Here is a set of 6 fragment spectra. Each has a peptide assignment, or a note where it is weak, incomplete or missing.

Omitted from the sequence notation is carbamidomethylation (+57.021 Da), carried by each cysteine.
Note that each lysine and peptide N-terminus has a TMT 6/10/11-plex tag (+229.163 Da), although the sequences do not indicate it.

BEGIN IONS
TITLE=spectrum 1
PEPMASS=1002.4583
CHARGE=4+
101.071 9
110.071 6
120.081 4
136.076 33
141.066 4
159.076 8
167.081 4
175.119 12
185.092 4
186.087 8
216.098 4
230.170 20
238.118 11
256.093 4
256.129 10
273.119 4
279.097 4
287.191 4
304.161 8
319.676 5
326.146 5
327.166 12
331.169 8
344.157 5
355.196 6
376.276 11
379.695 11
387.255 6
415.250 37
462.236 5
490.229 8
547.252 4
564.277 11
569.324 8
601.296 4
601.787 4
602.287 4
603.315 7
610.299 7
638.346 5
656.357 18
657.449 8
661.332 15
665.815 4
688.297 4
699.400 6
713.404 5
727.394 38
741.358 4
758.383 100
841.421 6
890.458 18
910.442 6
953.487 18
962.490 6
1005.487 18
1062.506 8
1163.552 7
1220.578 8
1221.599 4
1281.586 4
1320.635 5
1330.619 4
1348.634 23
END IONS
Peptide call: GQPGSAYDGTGQPSAAYLSMSQGAVANANST[Phospho]PPPYER - 0.75; alternatively GQPGSAYDGTGQPSAAYLSMSQGAVANANS[Phospho]TPPPYER - 0.10
The fragments leave the site open.
Measured neutral mass: 4005.804 Da
Ion assignments (first sequence): 175.12 y1+, 304.16 y2+, 564.28 y4+, 661.33 y5+, 331.17 y5++, 758.38 y6+, 379.70 y6++, 287.19 b1+, 415.25 b2+, 569.32 b4+, 656.36 b5+, 727.39 b6+, 890.46 b7+, 1005.49 b8+, 1062.51 b9+, 1163.55 b10+, 1220.58 b11+, 1348.63 b12+, 547.25 y4-NH3+, 741.36 y6-NH3+, 841.42 y7-H3PO4+, 638.35 b5-H2O+, 1330.62 b12-H2O+, 387.26 a2+, 699.40 a6+, 1320.64 a12+, 141.07 internal SA-H2O, 159.08 internal SA, 167.08 internal PS-H2O, 185.09 internal PS, 186.09 internal GQ, 216.10 internal SQ, 238.12 internal PSA-H2O, 256.13 internal PSA, 273.12 internal SQG, 279.10 internal YD, 327.17 internal PSAA, 344.16 internal GTGQ, 490.23 internal PSAAY, 603.32 internal PSAAYL, 101.07 imm(Q), 136.08 imm(Y), 230.17 intact tag

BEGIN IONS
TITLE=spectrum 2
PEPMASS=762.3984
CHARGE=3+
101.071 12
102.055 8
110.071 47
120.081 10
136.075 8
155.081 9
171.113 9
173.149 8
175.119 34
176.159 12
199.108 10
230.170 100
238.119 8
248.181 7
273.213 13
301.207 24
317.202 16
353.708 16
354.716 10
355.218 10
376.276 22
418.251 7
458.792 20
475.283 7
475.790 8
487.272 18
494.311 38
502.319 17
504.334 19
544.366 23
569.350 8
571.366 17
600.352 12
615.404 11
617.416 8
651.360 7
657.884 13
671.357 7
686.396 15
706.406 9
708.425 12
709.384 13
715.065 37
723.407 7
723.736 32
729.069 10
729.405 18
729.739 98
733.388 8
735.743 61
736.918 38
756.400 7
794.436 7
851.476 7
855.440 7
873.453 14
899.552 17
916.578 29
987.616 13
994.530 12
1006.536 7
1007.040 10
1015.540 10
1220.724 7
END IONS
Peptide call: STS[Phospho]IDTGPTEAPSSLKR - 0.95
Molecular formula: C88[13C]8H164N23[15N]2O36P | Calculated mass: 2284.1718 Da | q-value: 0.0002 | Protein match: Intersectin-1 (Itsn1, Q9WVE9) | Position in protein: 968-984 | Measured neutral mass: 2284.173 Da
Ion assignments: 175.12 y1+, 916.58 y6+, 458.79 y6++, 987.62 y7+, 494.31 y7++, 657.88 y10++, 686.40 y11++, 736.92 y12++, 794.44 y13++, 317.20 b1+, 418.25 b2+, 899.55 y6-NH3+, 487.27 b3-H3PO4+, 600.35 b4-H3PO4+, 873.45 b7-H3PO4+, 729.74 parent-H3PO4+++, 756.40 parent-H2O+++, 102.06 imm(E), 230.17 intact tag

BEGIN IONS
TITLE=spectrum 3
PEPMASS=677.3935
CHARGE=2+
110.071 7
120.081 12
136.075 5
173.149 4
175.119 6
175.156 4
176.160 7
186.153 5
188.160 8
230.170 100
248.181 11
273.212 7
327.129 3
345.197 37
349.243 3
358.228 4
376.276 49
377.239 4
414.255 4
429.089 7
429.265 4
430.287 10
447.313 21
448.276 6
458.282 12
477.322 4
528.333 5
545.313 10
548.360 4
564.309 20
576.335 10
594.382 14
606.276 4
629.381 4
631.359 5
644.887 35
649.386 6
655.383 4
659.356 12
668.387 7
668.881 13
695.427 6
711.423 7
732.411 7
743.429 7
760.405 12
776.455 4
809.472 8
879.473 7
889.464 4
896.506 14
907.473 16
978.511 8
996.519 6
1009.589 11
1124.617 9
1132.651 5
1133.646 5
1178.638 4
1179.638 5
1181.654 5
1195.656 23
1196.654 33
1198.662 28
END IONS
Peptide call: DLSNTFAK - 0.99
Molecular formula: C55[13C]8H102N12[15N]2O18 | Calculated mass: 1352.7706 Da | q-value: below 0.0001 | Protein match: Syntaxin-5 (Stx5, Q08851) | Position in protein: 104-111 | Measured neutral mass: 1352.772 Da
Ion assignments: 376.28 y1+, 447.31 y2+, 594.38 y3+, 695.43 y4+, 809.47 y5+, 896.51 y6+, 1009.59 y7+, 345.20 b1+, 458.28 b2+, 545.31 b3+, 659.36 b4+, 760.41 b5+, 907.47 b6+, 978.51 b7+, 879.47 y6-NH3+, 889.46 b6-H2O+, 430.29 a2+, 631.36 a4+, 732.41 a5+, 668.39 parent-H2O++, 668.88 parent-NH3++, 120.08 imm(F), 230.17 intact tag

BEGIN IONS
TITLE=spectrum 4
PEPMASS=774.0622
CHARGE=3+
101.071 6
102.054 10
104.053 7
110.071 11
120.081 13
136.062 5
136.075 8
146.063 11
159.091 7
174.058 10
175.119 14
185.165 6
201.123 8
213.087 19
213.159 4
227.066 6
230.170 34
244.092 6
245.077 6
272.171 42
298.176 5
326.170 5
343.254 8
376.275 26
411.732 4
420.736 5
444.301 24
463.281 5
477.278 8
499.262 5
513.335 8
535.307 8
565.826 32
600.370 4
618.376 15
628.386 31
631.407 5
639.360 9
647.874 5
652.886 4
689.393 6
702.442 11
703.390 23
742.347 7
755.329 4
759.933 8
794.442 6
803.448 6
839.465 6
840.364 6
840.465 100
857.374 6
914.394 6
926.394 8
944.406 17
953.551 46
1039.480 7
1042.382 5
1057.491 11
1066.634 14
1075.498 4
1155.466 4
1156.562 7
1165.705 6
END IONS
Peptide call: LTPSPDIIVLSDNEASS[Phospho]PR - 0.90; alternatively LTPSPDIIVLSDNEAS[Phospho]SPR - 0.10
The fragments leave the site open.
Molecular formula: C94[13C]4H164N24[15N]O37P | Calculated mass: 2319.1562 Da | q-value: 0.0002 | Protein match: GATA zinc finger domain containing 2B (Gatad2b, A0A0G2JZR6) | Position in protein: 124-142 | Measured neutral mass: 2319.165 Da
Ion assignments (first sequence): 175.12 y1+, 272.17 y2+, 1042.38 y9+, 1155.47 y10+, 343.25 b1+, 444.30 b2+, 628.39 b4+, 840.47 b6+, 953.55 b7+, 1066.63 b8+, 1165.71 b9+, 499.26 y5-H3PO4+, 742.35 y7-H3PO4+, 857.37 y8-H3PO4+, 944.41 y9-H3PO4+, 1057.49 y10-H3PO4+, 1156.56 y11-H3PO4+, 185.17 internal IV-CO, 201.12 internal LS, 213.09 internal PD, 213.16 internal IV, 244.09 internal NE, 326.17 internal PDI, 102.05 imm(E), 230.17 intact tag

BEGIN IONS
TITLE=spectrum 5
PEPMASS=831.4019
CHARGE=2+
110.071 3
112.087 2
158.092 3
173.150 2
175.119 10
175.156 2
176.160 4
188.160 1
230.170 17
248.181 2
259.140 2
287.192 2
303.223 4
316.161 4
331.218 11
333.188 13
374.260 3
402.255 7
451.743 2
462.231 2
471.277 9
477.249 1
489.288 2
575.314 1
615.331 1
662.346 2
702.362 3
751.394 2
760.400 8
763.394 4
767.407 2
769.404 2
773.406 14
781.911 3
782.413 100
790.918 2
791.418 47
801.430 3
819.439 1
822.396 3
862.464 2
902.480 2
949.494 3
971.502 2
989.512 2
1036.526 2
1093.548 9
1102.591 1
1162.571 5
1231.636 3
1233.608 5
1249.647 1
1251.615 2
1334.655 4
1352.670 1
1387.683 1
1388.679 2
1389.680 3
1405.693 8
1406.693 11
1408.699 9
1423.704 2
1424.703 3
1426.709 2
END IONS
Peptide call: TAS[Phospho]GSSVTSLEGTR - 0.98
Molecular formula: C61[13C]4H114N18[15N]O29P | Calculated mass: 1660.7872 Da | Measured neutral mass: 1660.789 Da
Ion assignments: 175.12 y1+, 333.19 y3+, 462.23 y4+, 575.31 y5+, 662.35 y6+, 763.39 y7+, 862.46 y8+, 949.49 y9+, 1036.53 y10+, 1093.55 y11+, 331.22 b1+, 402.26 b2+, 158.09 y1-NH3+, 259.14 y2-NH3+, 316.16 y3-NH3+, 1162.57 y12-H3PO4+, 1233.61 y13-H3PO4+, 471.28 b3-H3PO4+, 615.33 b5-H3PO4+, 702.36 b6-H3PO4+, 801.43 b7-H3PO4+, 902.48 b8-H3PO4+, 989.51 b9-H3PO4+, 1102.59 b10-H3PO4+, 1231.64 b11-H3PO4+, 303.22 a1+, 374.26 a2+, 782.41 parent-H3PO4++, 822.40 parent-H2O++, 112.09 imm(R-NH3), 230.17 intact tag

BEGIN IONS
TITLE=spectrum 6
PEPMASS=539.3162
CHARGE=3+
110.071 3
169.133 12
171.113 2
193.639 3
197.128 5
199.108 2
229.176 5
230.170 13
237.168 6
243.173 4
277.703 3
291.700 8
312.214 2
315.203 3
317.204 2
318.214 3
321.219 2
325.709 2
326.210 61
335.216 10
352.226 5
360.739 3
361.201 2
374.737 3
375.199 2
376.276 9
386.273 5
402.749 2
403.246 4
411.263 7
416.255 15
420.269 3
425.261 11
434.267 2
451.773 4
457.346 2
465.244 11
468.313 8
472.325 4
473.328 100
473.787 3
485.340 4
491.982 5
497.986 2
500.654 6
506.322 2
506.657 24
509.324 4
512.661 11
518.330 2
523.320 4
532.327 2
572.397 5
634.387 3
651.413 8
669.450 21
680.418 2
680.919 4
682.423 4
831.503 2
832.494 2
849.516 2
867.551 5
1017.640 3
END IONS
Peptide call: RVPS[Phospho]PTPVPK - 0.99
Molecular formula: C65[13C]8H125N16[15N]2O20P | Calculated mass: 1614.9264 Da | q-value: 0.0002 | Measured neutral mass: 1614.927 Da
Ion assignments: 376.28 y1+, 473.33 y2+, 237.17 y2++, 572.40 y3+, 669.45 y4+, 867.55 y6+, 386.27 b1+, 193.64 b1++, 485.34 b2+, 243.17 b2++, 291.70 b3++, 375.20 b4++, 468.31 b2-NH3+, 651.41 b4-H3PO4+, 326.21 b4-H3PO4++, 374.74 b5-H3PO4++, 849.52 b6-H3PO4+, 425.26 b6-H3PO4++, 465.24 b6-H2O++, 473.79 b7-H3PO4++, 523.32 b8-H3PO4++, 457.35 a2+, 506.66 parent-H3PO4+++, 169.13 internal VP-CO, 171.11 internal PT-CO, 197.13 internal VP, 199.11 internal PT, 230.17 intact tag

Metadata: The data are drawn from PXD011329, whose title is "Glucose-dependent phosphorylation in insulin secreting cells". The sample comes from Rattus norvegicus. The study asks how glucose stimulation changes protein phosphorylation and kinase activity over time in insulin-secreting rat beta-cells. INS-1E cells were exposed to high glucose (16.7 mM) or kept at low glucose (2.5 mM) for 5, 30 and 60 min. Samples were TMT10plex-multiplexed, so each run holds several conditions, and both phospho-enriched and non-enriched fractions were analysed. RIPA lysis, TCEP reduction, iodoacetamide alkylation, methanol/chloroform precipitation, trypsin/LysC digestion, TMT10plex labelling and pooling, TiO2 phosphopeptide enrichment; nano RP-LC MS/MS on an LTQ Orbitrap Elite with C18 PepMap columns. Proteins were proteolysed with trypsin. For these measurements the instrument was LTQ Orbitrap Elite.